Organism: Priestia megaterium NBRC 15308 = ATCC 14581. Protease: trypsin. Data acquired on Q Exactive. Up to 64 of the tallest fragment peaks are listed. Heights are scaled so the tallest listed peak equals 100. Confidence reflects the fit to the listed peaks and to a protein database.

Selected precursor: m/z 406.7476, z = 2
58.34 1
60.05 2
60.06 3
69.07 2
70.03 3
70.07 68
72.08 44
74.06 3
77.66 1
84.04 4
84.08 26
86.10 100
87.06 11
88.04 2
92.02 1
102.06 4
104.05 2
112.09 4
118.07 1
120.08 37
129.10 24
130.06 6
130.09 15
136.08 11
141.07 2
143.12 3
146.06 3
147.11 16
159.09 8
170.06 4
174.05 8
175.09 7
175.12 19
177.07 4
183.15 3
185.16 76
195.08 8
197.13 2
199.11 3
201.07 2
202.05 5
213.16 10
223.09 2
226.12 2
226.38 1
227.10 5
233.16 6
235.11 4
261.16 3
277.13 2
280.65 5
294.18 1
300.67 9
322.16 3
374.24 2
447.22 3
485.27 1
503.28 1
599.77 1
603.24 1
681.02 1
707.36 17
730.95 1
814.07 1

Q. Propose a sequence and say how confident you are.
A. VIPELNK (confidence 0.98)

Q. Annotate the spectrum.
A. 70.07 (immonium P); 72.08 (immonium V); 84.04 (immonium E-H2O); 84.08 (immonium K-NH3); 86.10 (immonium L/I); 87.06 (immonium N); 102.06 (immonium E); 129.10 (y1-H2O+); 130.09 (y1-NH3+); 147.11 (y1+); 185.16 (a2+); 199.11 (int PE-CO); 213.16 (b2+); 227.10 (int PE); 261.16 (y2+); 300.67 (y5++); 374.24 (y3+); 485.27 (y4-H2O+); 503.28 (y4+)

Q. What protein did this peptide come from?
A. MMPL family protein (BG04_49, A0A0B6AB34), residues 157 to 163 (other genes whose proteins hold it: 1).

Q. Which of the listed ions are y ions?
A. y1, y2, y3, y4 and y5.

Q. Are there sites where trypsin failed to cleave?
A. Missed sites: 0.

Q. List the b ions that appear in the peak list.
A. b2.